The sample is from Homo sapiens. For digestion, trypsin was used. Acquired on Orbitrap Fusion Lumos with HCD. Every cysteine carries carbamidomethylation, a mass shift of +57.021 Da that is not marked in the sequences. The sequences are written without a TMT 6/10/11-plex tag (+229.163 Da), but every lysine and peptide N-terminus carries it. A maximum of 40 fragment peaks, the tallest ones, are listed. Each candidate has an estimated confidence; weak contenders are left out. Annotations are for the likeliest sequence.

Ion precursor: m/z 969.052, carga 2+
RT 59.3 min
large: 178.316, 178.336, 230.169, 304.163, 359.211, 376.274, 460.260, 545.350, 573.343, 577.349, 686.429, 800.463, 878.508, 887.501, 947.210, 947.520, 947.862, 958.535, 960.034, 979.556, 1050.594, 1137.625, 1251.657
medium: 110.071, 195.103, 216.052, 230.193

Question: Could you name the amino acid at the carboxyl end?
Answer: It is lysine (K).

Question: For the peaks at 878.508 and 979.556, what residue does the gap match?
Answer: Observed difference: 101.048. Matching residue: threonine (T). Residue mass: 101.048.

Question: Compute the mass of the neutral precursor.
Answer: 1936.089 Da. Working: subtract the proton mass 1.00728 from the m/z, then multiply by 2.

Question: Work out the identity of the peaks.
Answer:
230.169 whole tag
359.211 b(1)
376.274 y(1)
460.260 b(2)
545.350 a(3)
573.343 b(3)
577.349 y(3)
686.429 b(4)
800.463 b(5)
878.508 y(6)
887.501 b(6)
958.535 b(7)
960.034 precursor-H2O^2
979.556 y(7)
1050.594 y(8)
1137.625 y(9)
1251.657 y(10)

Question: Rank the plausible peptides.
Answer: ETLLNSATTSLNSK
Assignment confidence: 0.99

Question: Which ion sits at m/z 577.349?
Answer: m/z 577.349 is labelled y(3), which refers to the last 3 residues (NSK), charge 1+.